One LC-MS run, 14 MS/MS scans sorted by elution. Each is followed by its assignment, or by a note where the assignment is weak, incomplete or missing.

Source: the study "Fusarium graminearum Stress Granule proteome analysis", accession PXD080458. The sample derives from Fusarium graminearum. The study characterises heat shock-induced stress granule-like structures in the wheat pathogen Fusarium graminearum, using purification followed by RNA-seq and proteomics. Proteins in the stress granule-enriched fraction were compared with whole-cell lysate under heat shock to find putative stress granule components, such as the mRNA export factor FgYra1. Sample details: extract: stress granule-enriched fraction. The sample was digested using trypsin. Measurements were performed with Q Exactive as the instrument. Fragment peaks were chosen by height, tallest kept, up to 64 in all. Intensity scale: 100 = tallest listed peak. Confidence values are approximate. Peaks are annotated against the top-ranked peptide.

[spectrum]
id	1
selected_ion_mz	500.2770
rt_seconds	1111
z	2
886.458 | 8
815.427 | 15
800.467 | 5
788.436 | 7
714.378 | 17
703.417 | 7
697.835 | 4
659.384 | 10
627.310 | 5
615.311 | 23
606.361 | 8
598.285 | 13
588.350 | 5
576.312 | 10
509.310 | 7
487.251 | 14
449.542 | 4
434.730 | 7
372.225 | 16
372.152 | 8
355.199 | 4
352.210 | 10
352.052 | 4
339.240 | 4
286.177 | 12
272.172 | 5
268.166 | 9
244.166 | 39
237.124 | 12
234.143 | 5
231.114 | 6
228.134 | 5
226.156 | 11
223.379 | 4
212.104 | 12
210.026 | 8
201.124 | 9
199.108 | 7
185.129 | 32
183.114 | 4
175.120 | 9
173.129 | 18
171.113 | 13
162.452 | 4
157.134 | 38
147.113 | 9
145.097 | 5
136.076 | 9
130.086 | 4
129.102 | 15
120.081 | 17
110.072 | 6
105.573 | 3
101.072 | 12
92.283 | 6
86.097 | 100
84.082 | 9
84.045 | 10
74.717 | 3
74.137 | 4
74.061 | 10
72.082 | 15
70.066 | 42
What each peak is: no ion series assigned
Ranked matches: none found
Observed mass: 998.539 Da

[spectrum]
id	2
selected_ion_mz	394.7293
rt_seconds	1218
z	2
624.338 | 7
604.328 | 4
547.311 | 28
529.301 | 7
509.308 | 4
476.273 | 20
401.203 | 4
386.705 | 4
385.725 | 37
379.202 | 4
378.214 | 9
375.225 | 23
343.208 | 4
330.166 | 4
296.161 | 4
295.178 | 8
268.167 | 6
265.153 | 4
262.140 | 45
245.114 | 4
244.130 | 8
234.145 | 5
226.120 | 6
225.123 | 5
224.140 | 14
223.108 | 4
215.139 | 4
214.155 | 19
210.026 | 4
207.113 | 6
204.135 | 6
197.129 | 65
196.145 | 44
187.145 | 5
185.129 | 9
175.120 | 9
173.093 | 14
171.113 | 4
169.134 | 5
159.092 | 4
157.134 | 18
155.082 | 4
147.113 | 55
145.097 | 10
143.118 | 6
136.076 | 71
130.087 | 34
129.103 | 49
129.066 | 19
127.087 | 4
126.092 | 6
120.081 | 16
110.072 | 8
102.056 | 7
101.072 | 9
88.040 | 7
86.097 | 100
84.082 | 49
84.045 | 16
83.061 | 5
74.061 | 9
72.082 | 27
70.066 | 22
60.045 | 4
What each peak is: y1 +K at 147.113; y2 +D at 262.140; y3 +L at 375.225; y4 +T at 476.273; y5 +A at 547.311; y1-H2O at 129.103; y1-NH3 at 130.087; y2-H2O at 244.130; y2-NH3 at 245.114; y5-H2O at 529.301; y5-H2O++ at 265.153; b2-H2O at 224.140; b2-NH3 at 225.123; b3-H2O at 295.178; b3-NH3 at 296.161; b5-H2O at 509.308; b6-H2O at 624.338; a1 at 101.072; a2 at 214.155; parent-H2O++ at 385.725; int. AT-CO at 145.097; int. AT-H2O at 155.082; int. IA-CO at 157.134; int. AT at 173.093; int. IA at 185.129; int. TL-CO at 187.145; int. TL-H2O at 197.129; int. TL at 215.139; int. TLD at 330.166; int. ATLD at 401.203; imm T at 74.061; imm Q-NH3 at 84.045; imm K-NH3 at 84.082; imm L/I at 86.097; imm D at 88.040
Ranked matches:
1) QIATLDK - 95%
Explained intensity: 69% | Observed mass: 787.444 Da

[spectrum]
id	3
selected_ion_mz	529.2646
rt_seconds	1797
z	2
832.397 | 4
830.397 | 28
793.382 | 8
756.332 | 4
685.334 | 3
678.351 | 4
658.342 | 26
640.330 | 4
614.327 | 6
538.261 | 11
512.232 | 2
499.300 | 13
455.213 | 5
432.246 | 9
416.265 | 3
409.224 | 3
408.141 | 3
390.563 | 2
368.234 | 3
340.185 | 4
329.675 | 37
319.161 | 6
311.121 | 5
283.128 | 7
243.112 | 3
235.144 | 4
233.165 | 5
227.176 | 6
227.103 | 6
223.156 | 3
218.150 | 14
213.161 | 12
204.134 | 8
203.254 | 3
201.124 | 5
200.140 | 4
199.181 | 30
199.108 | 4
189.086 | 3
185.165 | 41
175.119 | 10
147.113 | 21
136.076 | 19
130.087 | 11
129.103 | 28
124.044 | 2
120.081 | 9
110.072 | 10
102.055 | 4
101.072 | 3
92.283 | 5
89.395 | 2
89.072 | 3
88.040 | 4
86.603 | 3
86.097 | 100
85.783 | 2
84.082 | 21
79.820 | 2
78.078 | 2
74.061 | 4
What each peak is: y1 +K at 147.113; y2 +G at 204.134; b2 +EP at 227.103; b3 +L at 340.185; b4 +D at 455.213; b5 +G at 512.232; y1-H2O at 129.103; y1-NH3 at 130.087; a1 at 102.055; a2 at 199.108; imm K-NH3 at 84.082; imm L/I at 86.097; imm D at 88.040
Ranked matches:
1) EPLDGEVNGK - 40%
Observed mass: 1056.515 Da

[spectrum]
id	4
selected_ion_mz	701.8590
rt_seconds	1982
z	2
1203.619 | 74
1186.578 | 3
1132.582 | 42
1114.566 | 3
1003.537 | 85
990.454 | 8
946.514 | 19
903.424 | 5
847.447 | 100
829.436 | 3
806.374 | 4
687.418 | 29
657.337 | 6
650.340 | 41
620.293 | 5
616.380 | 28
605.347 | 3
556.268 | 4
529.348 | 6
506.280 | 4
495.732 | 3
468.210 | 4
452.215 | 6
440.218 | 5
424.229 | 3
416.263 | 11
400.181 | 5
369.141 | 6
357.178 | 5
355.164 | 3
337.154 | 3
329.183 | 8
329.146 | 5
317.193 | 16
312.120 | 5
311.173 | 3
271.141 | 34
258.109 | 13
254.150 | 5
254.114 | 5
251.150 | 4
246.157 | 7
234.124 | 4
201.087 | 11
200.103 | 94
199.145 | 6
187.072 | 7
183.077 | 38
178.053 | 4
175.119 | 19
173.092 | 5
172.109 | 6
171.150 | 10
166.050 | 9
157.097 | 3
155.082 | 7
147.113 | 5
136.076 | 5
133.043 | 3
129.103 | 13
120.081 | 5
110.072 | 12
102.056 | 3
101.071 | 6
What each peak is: y1 +K at 147.113; y9 at 1003.537; y11 +EA at 1203.619; b2 +AQ at 200.103; b3 +E at 329.146; b4 +A at 400.181; y1-H2O at 129.103; y12-H2O++ at 657.337; b2-NH3 at 183.077; b3-NH3 at 312.120; b12-NH3++ at 620.293; a2 at 172.109; imm Q at 101.071; imm E at 102.056
Ranked matches:
1) AQEAATSGNRRNK - 30%
Observed mass: 1401.703 Da

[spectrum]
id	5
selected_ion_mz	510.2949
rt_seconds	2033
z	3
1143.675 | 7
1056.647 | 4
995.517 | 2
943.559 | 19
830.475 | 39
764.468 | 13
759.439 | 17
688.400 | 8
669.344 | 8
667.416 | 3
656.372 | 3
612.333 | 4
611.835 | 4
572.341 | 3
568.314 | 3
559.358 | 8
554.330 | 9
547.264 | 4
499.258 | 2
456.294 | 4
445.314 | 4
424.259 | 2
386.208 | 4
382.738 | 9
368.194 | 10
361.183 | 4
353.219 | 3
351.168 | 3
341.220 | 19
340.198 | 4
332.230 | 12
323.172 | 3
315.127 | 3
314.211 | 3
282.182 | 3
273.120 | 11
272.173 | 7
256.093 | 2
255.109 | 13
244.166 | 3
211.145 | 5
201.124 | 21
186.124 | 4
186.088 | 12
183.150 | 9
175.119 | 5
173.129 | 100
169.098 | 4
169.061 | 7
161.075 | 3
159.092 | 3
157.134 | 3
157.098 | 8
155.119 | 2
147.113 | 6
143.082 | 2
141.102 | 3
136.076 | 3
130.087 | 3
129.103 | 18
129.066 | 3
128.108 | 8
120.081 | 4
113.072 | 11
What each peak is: no ion series assigned
Ranked matches: not identified
Observed mass: 1527.863 Da

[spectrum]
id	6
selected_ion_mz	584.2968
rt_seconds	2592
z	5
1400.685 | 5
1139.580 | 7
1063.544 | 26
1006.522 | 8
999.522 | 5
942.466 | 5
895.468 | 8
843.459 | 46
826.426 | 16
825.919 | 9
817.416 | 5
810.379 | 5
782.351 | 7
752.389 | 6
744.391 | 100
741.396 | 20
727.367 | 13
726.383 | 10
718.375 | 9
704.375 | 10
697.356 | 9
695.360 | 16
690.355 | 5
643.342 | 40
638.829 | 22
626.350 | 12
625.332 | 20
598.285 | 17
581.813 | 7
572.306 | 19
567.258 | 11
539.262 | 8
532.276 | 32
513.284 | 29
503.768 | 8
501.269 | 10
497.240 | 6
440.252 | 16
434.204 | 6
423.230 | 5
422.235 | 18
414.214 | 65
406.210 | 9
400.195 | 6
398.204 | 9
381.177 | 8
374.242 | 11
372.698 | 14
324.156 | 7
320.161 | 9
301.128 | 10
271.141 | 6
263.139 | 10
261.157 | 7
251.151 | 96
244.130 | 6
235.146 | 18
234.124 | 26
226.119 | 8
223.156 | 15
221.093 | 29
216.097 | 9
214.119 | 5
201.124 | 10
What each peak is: no ion series assigned
Ranked matches: no confident match
Observed mass: 2916.448 Da

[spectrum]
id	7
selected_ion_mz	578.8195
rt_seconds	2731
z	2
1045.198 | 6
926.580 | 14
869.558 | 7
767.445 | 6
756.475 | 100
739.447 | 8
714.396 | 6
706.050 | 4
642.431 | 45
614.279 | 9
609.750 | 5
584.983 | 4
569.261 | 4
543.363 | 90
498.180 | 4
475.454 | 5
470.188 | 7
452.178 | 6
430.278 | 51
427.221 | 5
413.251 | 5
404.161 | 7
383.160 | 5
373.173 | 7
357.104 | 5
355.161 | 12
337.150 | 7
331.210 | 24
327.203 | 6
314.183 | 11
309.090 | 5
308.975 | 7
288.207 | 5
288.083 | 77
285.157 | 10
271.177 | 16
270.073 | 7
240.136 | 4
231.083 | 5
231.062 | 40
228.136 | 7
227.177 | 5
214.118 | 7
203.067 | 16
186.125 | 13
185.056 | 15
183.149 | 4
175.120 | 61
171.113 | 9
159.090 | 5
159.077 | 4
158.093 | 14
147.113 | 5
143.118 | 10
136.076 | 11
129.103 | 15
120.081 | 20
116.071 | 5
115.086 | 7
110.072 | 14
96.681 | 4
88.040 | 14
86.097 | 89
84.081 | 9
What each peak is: no ion series assigned
Ranked matches: unidentified
Observed mass: 1155.624 Da

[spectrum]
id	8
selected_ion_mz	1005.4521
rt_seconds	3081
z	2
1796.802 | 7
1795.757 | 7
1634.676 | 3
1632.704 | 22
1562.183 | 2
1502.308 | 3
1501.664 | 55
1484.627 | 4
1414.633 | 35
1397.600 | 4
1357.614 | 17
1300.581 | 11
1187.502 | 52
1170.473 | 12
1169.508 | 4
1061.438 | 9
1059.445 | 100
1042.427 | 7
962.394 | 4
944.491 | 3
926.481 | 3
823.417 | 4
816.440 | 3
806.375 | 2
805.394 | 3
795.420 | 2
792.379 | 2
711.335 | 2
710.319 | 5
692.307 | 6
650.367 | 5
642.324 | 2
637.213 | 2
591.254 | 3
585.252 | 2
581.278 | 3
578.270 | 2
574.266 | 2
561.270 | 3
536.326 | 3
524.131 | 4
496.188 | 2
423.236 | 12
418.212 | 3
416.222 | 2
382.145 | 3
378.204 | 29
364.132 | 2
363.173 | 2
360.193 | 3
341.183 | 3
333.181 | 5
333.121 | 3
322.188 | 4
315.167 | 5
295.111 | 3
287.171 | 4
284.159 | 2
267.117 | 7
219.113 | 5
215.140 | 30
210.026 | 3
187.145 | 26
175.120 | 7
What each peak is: no ion series assigned
Ranked matches: unknown
Observed mass: 2008.890 Da

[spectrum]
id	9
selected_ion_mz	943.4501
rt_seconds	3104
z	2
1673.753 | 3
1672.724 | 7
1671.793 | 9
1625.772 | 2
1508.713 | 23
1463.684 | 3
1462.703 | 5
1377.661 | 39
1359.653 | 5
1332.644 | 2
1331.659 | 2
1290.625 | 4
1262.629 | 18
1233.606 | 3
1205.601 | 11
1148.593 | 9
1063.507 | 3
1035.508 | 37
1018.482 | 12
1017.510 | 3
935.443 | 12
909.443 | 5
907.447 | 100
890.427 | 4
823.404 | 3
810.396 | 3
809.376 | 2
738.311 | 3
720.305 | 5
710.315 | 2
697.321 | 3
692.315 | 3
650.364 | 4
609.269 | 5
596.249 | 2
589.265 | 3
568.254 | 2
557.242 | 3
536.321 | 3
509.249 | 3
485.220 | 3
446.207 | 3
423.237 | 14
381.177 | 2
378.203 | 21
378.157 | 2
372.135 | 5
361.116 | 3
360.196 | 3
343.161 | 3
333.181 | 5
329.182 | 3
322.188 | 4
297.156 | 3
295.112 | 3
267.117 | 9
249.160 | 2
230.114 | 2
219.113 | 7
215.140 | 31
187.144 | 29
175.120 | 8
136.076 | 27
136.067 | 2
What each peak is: no ion series assigned
Ranked matches: none found
Observed mass: 1884.886 Da

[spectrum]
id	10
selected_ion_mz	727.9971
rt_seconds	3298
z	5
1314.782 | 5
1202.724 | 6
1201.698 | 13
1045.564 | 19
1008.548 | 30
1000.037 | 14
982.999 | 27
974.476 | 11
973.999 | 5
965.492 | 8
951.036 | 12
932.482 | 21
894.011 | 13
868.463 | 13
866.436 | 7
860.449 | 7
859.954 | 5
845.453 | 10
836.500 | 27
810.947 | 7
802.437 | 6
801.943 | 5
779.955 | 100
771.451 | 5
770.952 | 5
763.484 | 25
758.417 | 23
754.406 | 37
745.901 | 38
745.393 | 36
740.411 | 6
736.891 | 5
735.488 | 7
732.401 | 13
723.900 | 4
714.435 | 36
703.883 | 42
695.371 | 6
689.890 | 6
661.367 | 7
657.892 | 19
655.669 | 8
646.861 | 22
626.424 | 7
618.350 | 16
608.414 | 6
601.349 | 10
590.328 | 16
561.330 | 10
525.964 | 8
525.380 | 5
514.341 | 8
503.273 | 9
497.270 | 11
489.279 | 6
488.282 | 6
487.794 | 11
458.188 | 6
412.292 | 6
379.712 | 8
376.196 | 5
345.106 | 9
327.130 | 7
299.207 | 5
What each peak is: no ion series assigned
Ranked matches: unknown
Observed mass: 3634.949 Da

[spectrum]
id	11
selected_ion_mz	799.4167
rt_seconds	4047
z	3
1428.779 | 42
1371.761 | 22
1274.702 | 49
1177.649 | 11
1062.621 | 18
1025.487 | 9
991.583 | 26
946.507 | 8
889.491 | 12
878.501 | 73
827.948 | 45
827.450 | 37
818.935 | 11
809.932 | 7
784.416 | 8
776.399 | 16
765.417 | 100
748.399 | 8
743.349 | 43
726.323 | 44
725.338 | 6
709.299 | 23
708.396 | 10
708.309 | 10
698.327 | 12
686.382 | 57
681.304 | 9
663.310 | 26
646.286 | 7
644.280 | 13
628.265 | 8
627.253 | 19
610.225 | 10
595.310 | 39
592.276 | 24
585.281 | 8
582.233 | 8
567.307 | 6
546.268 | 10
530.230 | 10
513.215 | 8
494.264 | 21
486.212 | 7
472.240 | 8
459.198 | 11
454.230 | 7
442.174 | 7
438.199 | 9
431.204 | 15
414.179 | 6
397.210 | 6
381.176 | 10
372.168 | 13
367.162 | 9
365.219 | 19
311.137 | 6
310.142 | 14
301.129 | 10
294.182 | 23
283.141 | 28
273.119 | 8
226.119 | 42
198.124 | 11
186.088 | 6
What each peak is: no ion series assigned
Ranked matches: no peptide assigned
Observed mass: 2395.228 Da

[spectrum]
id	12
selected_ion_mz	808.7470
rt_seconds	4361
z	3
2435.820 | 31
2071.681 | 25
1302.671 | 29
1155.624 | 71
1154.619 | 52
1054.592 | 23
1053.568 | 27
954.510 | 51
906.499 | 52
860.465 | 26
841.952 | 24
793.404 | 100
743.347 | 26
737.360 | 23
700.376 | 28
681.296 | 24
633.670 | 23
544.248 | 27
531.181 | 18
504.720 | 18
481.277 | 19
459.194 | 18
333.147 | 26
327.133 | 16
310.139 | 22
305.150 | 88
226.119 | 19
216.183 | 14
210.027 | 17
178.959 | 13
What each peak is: no ion series assigned
Ranked matches: no reliable match
Observed mass: 2423.219 Da

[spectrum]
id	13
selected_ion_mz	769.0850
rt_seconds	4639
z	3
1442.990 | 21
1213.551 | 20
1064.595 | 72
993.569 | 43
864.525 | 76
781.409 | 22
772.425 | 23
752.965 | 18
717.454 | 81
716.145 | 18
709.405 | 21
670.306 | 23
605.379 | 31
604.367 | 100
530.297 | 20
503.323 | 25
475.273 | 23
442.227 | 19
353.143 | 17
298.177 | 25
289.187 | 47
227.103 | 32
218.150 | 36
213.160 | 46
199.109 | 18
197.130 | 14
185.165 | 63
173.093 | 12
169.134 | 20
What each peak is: no ion series assigned
Ranked matches: no peptide assigned
Observed mass: 2304.233 Da

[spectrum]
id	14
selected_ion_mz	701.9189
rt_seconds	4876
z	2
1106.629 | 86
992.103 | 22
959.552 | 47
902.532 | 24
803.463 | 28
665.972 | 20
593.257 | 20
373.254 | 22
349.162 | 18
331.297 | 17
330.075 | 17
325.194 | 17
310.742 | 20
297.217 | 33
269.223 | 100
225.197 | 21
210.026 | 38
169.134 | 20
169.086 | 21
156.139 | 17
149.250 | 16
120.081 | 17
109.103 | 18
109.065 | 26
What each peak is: no ion series assigned
Ranked matches: unassigned
Observed mass: 1401.823 Da